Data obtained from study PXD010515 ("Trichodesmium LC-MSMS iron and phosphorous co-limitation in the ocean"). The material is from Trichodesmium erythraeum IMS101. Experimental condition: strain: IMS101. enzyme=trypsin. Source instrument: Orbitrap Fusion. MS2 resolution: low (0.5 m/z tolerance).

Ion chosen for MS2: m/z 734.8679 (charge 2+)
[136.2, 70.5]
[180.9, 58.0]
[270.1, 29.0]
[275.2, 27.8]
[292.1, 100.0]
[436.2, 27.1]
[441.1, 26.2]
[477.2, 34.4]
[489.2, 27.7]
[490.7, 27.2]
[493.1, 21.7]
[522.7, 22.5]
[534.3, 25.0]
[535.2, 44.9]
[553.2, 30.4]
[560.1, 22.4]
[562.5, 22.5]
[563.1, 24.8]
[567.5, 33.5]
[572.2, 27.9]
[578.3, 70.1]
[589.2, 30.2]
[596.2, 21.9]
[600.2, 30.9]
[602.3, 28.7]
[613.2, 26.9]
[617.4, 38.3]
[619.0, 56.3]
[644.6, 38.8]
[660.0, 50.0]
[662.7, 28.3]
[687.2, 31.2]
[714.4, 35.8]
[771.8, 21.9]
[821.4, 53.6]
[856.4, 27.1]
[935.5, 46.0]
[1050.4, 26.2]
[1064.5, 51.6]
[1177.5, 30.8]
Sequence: YQLENGSVSSGVTK
P(correct): 90%
Formula: C62H101N17O24; Backbone bonds with an ion: 5 of 13; Organism: Trichodesmium erythraeum
Fragment annotation:
mz,ion
578.3,y6
821.4,y9
935.5,y10
1064.5,y11
1177.5,y12
589.2,y12++
292.1,b2
534.3,b4
275.2,b2-NH3
687.2,b6-H2O